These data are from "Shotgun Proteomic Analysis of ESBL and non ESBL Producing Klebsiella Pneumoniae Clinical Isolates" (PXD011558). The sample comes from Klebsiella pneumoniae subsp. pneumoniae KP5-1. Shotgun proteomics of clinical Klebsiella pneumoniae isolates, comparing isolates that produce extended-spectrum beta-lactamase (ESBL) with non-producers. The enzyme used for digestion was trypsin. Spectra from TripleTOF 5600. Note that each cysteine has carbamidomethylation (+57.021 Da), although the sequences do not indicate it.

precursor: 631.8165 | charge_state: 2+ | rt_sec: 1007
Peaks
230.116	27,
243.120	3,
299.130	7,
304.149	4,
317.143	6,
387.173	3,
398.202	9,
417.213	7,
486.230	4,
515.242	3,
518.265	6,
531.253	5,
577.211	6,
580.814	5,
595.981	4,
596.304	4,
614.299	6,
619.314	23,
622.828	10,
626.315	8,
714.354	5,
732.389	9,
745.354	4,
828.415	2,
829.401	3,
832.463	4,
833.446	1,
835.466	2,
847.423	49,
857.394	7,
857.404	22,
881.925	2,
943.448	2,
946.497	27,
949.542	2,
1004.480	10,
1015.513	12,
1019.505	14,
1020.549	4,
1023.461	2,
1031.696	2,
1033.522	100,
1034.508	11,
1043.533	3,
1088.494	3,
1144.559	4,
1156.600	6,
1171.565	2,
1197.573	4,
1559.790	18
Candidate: TQSVDLTTGGQR
Probability: 0.99
Mods: none | Chemical formula: C50H87N17O21 | Matched intensity: 66% | Backbone bonds with an ion: 8 of 11 | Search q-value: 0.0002 | Measured neutral mass: 1261.618 Da | Order taken from the database: T1-Q2, G9-Q11
Fragment matches: 417.213 (y4), 518.265 (y5 +T), 619.314 (y6 +T), 732.389 (y7 +L), 847.423 (y8 +D), 946.497 (y9 +V), 1033.522 (y10 +S), 230.116 (b2 +TQ), 317.143 (b3 +S), 531.253 (b5 +VD), 745.354 (b7 +LT), 1088.494 (b11), 1015.513 (y10-H2O), 1144.559 (y11-NH3), 299.130 (b3-H2O), 398.202 (b4-H2O), 626.315 (b6-H2O), 828.415 (b8-H2O), 829.401 (b8-NH3), 943.448 (b10-NH3), 622.828 (parent-H2O++)